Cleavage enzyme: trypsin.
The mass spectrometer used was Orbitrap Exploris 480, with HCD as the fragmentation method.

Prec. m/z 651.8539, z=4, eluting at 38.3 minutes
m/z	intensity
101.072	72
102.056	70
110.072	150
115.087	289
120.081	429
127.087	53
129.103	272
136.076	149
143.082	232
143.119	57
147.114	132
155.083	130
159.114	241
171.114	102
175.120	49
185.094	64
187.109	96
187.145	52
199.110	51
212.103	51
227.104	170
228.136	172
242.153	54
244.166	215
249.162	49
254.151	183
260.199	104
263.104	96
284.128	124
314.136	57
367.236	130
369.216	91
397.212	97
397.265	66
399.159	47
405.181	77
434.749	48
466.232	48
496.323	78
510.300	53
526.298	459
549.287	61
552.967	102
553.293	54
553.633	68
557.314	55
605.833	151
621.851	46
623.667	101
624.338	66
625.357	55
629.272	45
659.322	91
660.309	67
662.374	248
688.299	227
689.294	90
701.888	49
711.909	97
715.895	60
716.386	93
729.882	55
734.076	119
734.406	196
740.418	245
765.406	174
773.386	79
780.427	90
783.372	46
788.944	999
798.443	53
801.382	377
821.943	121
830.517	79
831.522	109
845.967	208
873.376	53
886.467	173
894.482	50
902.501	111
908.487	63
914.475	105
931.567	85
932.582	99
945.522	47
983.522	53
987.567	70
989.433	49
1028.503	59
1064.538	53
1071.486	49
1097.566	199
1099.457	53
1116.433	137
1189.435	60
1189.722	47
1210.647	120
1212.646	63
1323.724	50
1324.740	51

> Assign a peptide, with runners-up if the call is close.
AAFDPEGILNPGVILNDDKEVHLK (99%)

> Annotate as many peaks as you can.
y14²⁺ = 788.94 | y14³⁺ = 526.30 | immonium F = 120.08 | b8 = 801.38 | a2 = 115.09 | y1-H2O = 129.10 | y11²⁺ = 662.37 | y13²⁺ = 740.42 | b2 = 143.08 | b7 = 688.30 | y15²⁺ = 845.97 | y9 = 1097.57 | y20³⁺ M+1 = 734.41 | int(PGV) = 254.15 | a9 = 886.47 | int(LN) = 228.14 | int(PE) = 227.10 | y10²⁺ = 605.83 | immonium H = 110.07 | y1 = 147.11 | int(PGVI) = 367.24 | int(PG) = 155.08 | int(PEG) = 284.13 | y10 = 1210.65 | y20³⁺ = 734.08 | y16²⁺ = 902.50 | b9 = 914.48 | y2 = 260.20 | int(GI) = 171.11 | y12²⁺ = 711.91 | int(PEGI) = 397.21 | int(FD) = 263.10 | y14-NH3²⁺ = 780.43 | a8 = 773.39 | y4 = 496.32 | b4 = 405.18 | immonium E = 102.06 | y18²⁺ = 987.57 | int(PEGILN) = 624.34 | y3 = 397.27 | y9²⁺ = 549.29 | b10 = 1028.50 | int(GI-CO) = 143.12 | y8 = 983.52 | int(PG-CO) = 127.09 | int(PE-CO) = 199.11 | int(NP) = 212.10 | y11 = 1323.72 | y7²⁺ = 434.75 | b8-H2O = 783.37

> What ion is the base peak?
It is y14²⁺ at m/z 788.944: the last 14 residues (PGVILNDDKEVHLK), charge 2+.

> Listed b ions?
b2, b4, b7, b8, b9 and b10.

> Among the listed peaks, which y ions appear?
y1, y2, y3, y4, y7, y8, y9, y10, y11, y12, y13, y14, y15, y16, y18 and y20.

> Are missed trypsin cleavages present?
1 altogether: after K19.